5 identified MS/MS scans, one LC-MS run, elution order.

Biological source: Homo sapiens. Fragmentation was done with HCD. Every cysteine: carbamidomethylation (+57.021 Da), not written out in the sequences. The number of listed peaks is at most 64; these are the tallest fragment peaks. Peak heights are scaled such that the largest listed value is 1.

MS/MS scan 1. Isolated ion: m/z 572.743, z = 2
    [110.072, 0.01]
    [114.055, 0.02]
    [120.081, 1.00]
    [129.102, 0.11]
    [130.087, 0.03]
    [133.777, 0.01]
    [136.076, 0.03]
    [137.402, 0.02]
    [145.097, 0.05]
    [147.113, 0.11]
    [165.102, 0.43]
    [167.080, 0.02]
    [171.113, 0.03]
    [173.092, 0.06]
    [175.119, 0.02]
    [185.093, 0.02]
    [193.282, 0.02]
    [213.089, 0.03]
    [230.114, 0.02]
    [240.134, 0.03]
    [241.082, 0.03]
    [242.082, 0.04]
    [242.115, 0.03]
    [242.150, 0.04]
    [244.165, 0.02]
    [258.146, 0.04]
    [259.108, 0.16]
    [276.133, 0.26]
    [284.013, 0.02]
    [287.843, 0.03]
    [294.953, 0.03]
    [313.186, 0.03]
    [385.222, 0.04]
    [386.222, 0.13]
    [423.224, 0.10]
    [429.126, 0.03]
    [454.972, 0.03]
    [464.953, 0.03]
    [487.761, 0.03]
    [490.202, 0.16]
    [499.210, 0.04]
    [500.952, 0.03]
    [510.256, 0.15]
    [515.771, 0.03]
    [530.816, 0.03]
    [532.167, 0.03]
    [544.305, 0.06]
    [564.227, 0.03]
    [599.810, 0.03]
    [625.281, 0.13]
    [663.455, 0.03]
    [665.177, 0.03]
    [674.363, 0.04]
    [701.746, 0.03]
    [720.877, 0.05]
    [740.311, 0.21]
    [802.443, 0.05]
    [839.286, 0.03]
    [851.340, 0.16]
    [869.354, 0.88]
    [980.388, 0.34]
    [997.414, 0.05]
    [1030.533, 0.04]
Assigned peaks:
120.081  F immonium
129.102  y1-18
130.087  y1-17
147.113  y1
258.146  y2-18
259.108  b2-17
276.133  b2
423.224  y3
490.202  y8-18^2
499.210  y8^2
510.256  y4
564.227  precursor-17^2
625.281  y5
740.311  y6
851.340  y7-18
869.354  y7
980.388  y8-17
997.414  y8
Candidate: FQEDDSFEK (0.99)
Modifications: none

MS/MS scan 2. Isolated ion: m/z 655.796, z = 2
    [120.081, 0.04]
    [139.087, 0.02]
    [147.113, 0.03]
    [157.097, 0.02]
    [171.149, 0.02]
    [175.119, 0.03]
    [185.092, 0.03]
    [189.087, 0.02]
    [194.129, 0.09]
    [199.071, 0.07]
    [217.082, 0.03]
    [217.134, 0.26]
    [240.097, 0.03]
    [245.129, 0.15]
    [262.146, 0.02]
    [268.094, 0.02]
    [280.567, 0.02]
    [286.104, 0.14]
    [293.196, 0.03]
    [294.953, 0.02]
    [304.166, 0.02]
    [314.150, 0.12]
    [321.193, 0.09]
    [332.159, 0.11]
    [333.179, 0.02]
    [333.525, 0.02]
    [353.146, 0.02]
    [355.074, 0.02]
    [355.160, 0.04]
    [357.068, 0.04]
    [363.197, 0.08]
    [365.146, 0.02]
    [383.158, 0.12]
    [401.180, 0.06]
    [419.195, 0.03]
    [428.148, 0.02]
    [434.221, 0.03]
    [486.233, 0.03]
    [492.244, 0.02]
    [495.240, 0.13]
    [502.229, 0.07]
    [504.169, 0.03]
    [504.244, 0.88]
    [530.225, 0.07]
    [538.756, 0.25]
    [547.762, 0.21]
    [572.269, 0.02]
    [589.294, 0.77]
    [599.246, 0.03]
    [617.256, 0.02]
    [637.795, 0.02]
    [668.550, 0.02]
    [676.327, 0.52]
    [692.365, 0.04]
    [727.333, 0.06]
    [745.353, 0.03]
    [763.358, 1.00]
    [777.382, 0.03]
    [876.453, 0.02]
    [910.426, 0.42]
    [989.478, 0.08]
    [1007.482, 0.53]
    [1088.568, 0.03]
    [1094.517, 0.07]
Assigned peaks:
120.081  F immonium
157.097  int(SP-28)
175.119  y1
185.092  int(SP)
189.087  a2
199.071  b2-18
217.082  b2
217.134  int(PF-28)
245.129  int(PF)
286.104  b3-18
314.150  int(SPF-18)
332.159  int(SPF)
363.197  y3
383.158  b4-18
419.195  int(SSPF)
492.244  y4
495.240  y9-18^2
504.244  y9^2
530.225  b5-18
538.756  y10-18^2
547.762  y10^2
572.269  y5-17
589.294  y5
617.256  b6-18
676.327  y6
745.353  y7-18
763.358  y7
910.426  y8
989.478  y9-18
1007.482  y9
1094.517  y10
Candidate: ESSPFSSPETSR (0.99)
Modifications: none

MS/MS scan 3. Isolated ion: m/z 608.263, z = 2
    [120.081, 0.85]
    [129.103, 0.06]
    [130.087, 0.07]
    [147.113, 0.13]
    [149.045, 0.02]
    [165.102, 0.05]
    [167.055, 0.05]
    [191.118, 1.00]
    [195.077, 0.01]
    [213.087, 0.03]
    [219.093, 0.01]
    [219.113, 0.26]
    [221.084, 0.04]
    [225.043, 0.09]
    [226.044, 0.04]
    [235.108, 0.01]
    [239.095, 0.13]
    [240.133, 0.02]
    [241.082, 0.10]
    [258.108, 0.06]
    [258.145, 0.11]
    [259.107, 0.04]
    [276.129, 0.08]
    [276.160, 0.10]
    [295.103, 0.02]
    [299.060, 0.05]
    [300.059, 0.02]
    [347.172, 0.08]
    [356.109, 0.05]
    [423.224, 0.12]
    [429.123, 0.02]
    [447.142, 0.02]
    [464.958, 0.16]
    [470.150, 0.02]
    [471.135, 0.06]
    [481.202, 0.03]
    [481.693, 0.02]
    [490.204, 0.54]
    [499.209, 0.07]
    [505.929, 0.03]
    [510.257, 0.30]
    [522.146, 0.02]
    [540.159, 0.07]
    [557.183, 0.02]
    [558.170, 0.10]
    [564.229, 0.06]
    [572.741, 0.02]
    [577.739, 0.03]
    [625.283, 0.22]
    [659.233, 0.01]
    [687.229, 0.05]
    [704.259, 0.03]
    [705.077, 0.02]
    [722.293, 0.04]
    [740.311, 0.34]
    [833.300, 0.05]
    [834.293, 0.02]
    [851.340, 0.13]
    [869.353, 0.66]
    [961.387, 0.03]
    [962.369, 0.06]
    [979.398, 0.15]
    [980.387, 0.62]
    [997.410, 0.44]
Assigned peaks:
120.081  F immonium
129.103  y1-18
130.087  y1-17
147.113  y1
191.118  a2
219.113  b2
235.108  int(SF)
258.108  int(QE)
258.145  y2-18
347.172  b3
423.224  y3
490.204  y8-18^2
499.209  y8^2
510.257  y4
564.229  y9-17^2
572.741  y9^2
625.283  y5
722.293  y6-18
740.311  y6
851.340  y7-18
869.353  y7
979.398  y8-18
980.387  y8-17
997.410  y8
Candidate: AFQEDDSFEK (0.99)
Modifications: none

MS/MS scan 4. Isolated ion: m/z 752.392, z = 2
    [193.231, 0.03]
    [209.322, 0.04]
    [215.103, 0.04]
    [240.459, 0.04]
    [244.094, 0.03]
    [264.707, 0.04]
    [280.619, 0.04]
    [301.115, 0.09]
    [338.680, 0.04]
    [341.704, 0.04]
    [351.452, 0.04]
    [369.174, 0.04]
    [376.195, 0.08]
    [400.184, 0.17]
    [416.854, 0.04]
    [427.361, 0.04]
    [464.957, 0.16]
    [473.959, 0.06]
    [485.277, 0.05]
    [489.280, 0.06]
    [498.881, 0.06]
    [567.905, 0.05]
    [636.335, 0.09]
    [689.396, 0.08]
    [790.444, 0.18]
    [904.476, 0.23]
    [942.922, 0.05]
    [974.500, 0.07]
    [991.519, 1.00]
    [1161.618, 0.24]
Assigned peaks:
215.103  b2
244.094  int(DQ)
301.115  int(DQG)
376.195  y3
400.184  b4
489.280  y4
636.335  y12-18^2
689.396  y6
790.444  y7
974.500  y9-17
991.519  y9
1161.618  y11
Candidate: VDQGISNTSLLNSR (0.99)
Modifications: none

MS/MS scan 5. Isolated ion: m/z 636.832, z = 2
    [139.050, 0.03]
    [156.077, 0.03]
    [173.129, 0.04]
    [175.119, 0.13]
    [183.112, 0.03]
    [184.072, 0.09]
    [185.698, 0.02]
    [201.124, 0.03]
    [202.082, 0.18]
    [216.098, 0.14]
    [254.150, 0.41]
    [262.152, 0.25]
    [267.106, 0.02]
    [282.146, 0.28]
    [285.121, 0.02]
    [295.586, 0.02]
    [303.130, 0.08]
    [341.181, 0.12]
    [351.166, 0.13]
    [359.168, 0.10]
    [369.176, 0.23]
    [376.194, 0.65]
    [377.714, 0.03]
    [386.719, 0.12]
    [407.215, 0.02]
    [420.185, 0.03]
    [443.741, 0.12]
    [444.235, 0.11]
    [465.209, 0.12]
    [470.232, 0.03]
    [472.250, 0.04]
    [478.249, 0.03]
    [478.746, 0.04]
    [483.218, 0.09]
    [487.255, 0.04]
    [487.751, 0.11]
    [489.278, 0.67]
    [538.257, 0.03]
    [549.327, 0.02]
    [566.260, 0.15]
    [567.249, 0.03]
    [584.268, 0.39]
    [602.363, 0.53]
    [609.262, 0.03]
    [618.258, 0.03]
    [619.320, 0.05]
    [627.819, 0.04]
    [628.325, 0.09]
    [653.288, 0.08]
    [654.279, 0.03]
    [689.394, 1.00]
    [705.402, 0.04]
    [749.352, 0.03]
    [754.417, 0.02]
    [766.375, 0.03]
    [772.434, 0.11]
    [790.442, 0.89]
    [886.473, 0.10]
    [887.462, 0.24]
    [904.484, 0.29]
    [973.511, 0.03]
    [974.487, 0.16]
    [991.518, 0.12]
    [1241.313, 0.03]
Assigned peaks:
173.129  int(IS-28)
175.119  y1
183.112  int(IS-18)
184.072  int(SN-18)
201.124  int(IS)
202.082  int(SN)
216.098  int(NT)
254.150  a3
262.152  y2
282.146  b3
285.121  int(SNT-18)
303.130  int(SNT)
341.181  a4
351.166  b4-18
359.168  y3-17
369.176  b4
376.194  y3
386.719  y7-18^2
443.741  y8-18^2
444.235  y8-17^2
465.209  b5-18
472.250  y4-17
483.218  b5
487.255  y9-18^2
487.751  y9-17^2
489.278  y4
566.260  b6-18
584.268  b6
602.363  y5
653.288  b7-18
654.279  b7-17
689.394  y6
766.375  b8-18
772.434  y7-18
790.442  y7
886.473  y8-18
887.462  y8-17
904.484  y8
973.511  y9-18
974.487  y9-17
991.518  y9
Candidate: (pyro)-QGISNTSLLNSR (0.99)
Modifications: cyclisation to pyroglutamate on the N-terminus